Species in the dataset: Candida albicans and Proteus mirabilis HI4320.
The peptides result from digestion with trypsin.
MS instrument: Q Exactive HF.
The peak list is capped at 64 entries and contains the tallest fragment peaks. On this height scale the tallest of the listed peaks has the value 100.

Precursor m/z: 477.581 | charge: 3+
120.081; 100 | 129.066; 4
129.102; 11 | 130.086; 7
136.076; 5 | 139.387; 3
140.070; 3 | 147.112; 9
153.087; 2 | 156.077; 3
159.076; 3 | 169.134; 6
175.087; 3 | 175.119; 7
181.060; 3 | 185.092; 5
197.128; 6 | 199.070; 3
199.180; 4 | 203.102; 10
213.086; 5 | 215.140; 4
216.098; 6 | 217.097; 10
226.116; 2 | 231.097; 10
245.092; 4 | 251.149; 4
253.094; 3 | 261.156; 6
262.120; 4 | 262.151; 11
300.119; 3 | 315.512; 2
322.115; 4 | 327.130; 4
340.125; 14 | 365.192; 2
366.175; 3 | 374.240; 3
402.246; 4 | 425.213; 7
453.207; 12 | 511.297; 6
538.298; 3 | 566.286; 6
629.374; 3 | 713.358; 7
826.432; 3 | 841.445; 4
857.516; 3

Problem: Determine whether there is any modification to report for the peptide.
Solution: None.

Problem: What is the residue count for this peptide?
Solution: 12 residues in total.

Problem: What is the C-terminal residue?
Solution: K, that is, lysine.

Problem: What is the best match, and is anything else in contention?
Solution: {"FNTEIISDHINK": "very high"}

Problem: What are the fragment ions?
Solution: F immonium at 120.08, y1-H2O at 129.10, y1-NH3 at 130.09, y1 at 147.11, internal TE-CO at 203.10, internal TE-H2O at 213.09, internal NT at 216.10, internal TE at 231.10, b2-NH3 at 245.09, internal HI at 251.15, internal DH at 253.09, y2 at 261.16, b2 at 262.12, internal SDH-H2O at 322.12, internal SDH at 340.13, internal HIN at 365.19, internal DHI at 366.18, y3 at 374.24, internal ISDH at 453.21, y4 at 511.30, y6 at 713.36, y7 at 826.43

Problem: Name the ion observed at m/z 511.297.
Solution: The peak at m/z 511.297 is the ion y4, which here means the last 4 residues (HINK), charge 1+.